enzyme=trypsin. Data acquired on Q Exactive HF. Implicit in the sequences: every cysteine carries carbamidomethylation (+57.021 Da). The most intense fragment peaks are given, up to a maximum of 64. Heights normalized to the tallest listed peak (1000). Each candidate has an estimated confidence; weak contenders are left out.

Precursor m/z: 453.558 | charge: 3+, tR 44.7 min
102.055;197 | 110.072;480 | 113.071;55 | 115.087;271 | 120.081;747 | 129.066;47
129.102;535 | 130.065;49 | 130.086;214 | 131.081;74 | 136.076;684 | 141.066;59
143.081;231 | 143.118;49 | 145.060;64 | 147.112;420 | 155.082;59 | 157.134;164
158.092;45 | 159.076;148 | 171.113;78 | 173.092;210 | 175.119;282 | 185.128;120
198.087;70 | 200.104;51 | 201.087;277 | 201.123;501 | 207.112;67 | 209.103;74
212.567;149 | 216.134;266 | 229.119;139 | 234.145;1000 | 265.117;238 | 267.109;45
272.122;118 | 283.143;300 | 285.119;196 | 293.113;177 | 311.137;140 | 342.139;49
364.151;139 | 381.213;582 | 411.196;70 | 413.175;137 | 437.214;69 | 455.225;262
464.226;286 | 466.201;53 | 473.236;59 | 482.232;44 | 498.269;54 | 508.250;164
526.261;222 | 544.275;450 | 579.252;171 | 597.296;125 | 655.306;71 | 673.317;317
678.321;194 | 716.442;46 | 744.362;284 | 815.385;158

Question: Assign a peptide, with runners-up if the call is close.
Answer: LGSGTGAAAEYFSK
P(correct): 0.99
Runners-up: n/a

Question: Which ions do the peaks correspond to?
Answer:
102.055,E immonium
115.087,internal AA-CO
120.081,F immonium
129.066,internal GA
129.102,y1-H2O
130.086,y1-NH3
131.081,internal GT-CO
136.076,Y immonium
141.066,internal GT-H2O
143.081,internal AA
143.118,a2
145.060,internal GS
147.112,y1
159.076,internal GT
171.113,b2
173.092,internal AE-CO
200.104,internal GAA
201.087,internal AE
216.134,y2-H2O
234.145,y2
265.117,internal EY-CO
272.122,internal AAE
283.143,internal YF-CO
293.113,internal EY
311.137,internal YF
364.151,internal AEY
381.213,y3
455.225,b6-H2O
473.236,b6
526.261,b7-H2O
544.275,b7
597.296,b8-H2O
655.306,y5-H2O
673.317,y5
744.362,y6
815.385,b10

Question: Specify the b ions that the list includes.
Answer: b2, b6, b7 and b10.

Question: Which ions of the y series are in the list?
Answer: y1, y2, y3, y5 and y6.